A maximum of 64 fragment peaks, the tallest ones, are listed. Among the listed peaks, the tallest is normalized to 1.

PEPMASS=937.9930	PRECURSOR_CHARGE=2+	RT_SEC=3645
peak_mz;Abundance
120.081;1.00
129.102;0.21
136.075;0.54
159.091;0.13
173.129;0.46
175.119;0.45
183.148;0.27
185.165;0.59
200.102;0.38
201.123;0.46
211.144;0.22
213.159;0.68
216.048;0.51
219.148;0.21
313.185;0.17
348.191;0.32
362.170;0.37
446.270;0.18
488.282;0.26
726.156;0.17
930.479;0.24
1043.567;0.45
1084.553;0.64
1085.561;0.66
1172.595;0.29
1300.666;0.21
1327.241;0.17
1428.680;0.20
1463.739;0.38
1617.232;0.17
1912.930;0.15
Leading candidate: VLAQYQEIEEALALER
ID confidence: 99%
Also possible: none in contention
Molecular formula: C83H135N21O28 | Monoisotopic mass: 1873.9785 Da | Mass error: -3.8 ppm | Share of listed intensity explained: 38% | Bond coverage: 8 of 15 | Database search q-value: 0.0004 | Precursor neutral mass: 1873.971 Da | Order not shown by the fragments: V1-L2, A3-Q4, E9-L12, A13-E15
Ions assigned:
213.159,b2
185.165,a2
136.075,imm(Y)
175.119,y1
1043.567,y9
1463.739,y12
1172.595,y10
488.282,y4
930.479,y8
1300.666,y11
313.185,LAQ internal

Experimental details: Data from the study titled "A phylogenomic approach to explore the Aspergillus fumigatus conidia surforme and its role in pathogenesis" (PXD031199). Trypsin shaving of the conidial surface of four Aspergillus species (A. fumigatus, A. fischeri, A. oerlinghausenensis, A. lentulus) in resting and swollen (4 h germinated) conidia. The aim is to find surface proteins unique to A. fumigatus. Three biological replicates per species. Digestion was done with trypsin. Mass spectrometer: Q Exactive HF.